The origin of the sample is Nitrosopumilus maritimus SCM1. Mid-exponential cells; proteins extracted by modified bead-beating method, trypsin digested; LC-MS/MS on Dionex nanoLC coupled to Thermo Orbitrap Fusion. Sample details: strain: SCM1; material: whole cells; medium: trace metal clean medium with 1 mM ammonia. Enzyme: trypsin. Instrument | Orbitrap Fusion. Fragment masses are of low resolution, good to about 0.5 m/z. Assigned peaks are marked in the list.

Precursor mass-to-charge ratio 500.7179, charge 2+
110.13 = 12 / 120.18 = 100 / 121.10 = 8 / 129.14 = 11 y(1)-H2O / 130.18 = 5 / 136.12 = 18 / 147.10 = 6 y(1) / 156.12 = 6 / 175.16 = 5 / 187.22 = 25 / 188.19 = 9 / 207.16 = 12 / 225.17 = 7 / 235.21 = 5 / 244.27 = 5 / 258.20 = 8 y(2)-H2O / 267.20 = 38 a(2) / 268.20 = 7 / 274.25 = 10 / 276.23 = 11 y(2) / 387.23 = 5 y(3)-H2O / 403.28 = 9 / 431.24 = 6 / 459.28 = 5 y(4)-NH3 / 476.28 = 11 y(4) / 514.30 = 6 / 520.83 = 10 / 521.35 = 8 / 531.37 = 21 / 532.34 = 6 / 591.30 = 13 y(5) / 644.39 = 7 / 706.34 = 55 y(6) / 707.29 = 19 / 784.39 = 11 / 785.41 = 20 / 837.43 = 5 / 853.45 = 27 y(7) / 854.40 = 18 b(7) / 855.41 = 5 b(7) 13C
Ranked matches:
#1 FFDDAEEK, probability 99%
Mass error: +2.7 ppm; Explained intensity: 37%; Backbone bonds with an ion: 6 of 7; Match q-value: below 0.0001; From protein: Hemerythrin-like domain-containing protein (Nmar_1353, A9A2L0); Residues the ladder does not order: A5-E6